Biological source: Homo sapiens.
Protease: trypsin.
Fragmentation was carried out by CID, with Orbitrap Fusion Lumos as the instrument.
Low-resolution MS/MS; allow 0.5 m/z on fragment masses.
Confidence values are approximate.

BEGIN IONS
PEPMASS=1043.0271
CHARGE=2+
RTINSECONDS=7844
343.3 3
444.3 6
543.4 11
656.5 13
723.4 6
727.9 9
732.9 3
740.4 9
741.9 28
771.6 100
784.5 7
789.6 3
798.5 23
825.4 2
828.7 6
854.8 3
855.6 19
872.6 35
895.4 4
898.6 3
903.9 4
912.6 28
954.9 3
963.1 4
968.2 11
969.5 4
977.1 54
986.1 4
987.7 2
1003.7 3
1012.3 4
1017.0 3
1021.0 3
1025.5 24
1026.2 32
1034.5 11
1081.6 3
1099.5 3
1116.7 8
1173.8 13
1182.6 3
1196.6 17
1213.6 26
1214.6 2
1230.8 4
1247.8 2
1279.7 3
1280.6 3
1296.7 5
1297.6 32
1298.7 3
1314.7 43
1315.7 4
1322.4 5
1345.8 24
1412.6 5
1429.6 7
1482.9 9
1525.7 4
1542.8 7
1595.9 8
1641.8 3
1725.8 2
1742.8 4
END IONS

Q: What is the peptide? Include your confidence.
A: {"(+229.16)-LTVIDTPGFGDHINNEN": "99%"}

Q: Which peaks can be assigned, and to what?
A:
b5 771.6
b16²⁺ 977.1
y12 1314.7
b6 872.6
y12-NH3 1297.6
b12²⁺ 741.9
y8 or b15²⁺ 912.6
y11 1213.6
b11 1345.8
b13²⁺ 798.5
y11-NH3 1196.6
b9 1173.8
b4 656.5
b3 543.4
b16-H2O²⁺ 968.2
b12 1482.9
y6 740.4
b13 1595.9
y10 1116.7
y13 1429.6
y14 1542.8
y6-NH3 723.4
b2 444.3
y13-NH3 1412.6
y12-H2O 1296.7
y8-NH3 895.4
y16 1742.8
b10 1230.8
y12 iso1 1315.7
y14-NH3 1525.7
y15 1641.8
y12-NH3 iso1 1298.7
b1 343.3
y10-NH3 1099.5
y16-NH3 1725.8
y11 iso1 1214.6

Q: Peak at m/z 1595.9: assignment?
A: m/z 1595.9 is labelled b13, which refers to the first 13 residues (LTVIDTPGFGDHI), charge 1+.